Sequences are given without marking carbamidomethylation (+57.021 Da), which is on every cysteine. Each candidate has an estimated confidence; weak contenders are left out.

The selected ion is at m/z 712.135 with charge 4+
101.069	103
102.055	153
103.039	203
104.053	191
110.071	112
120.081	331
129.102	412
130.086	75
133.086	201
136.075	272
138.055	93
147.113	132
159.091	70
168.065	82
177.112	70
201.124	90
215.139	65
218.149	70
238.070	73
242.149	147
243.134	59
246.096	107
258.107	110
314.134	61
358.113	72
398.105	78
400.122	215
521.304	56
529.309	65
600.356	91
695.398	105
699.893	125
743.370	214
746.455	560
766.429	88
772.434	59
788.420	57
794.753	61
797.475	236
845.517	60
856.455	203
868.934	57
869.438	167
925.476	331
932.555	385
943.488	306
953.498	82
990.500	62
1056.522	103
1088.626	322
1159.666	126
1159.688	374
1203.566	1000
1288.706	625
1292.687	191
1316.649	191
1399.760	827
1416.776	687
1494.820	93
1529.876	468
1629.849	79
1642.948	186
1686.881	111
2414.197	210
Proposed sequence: LSLHEYLSMELLQEAGVSVPKGFVAK - 0.99
Mods: none | Monoisotopic mass: 2844.5096 Da | Taxon: Mus musculus | Peptide ends: one end was not made by the enzyme | Order not shown by the fragments: L1-S2, L3-Y6, M9-E10, A15-V17, P20-K21, F23-V24
Fragment ions:
y1	147.113
y2	218.149
y5	521.304
y7	746.455
y8	845.517
y9	932.555
y12	1159.688
y13	1288.706
y14	1416.776
y15	1529.876
y16	1642.948
b2	201.124
b6	743.370
b7	856.455
b8	943.488
b10	1203.566
b11	1316.649
b22^3+	794.753
y1-H2O	129.102
y1-NH3	130.086
y14-NH3	1399.760
y14-H2O^2+	699.893
b8-H2O	925.476
b9-H2O	1056.522
int EL-CO	215.139
int LQ	242.149
int EL	243.134
int QE	258.107
int PKGFV	529.309
imm. Q	101.069
imm. E	102.055
imm. M	104.053
imm. H	110.071
imm. F	120.081
imm. Y	136.075

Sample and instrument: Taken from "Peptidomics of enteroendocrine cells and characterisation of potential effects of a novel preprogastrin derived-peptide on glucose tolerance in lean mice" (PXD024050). The sample is from Mus musculus. FACS-sorted cells or tissue homogenised in 6 M guanidine HCl, 80% acetonitrile precipitation, HLB µElution SPE, reduction and alkylation; nano-flow LC-MS/MS on Q Exactive Plus, data-dependent acquisition, PEAKS identification. The proteins were cleaved with trypsin.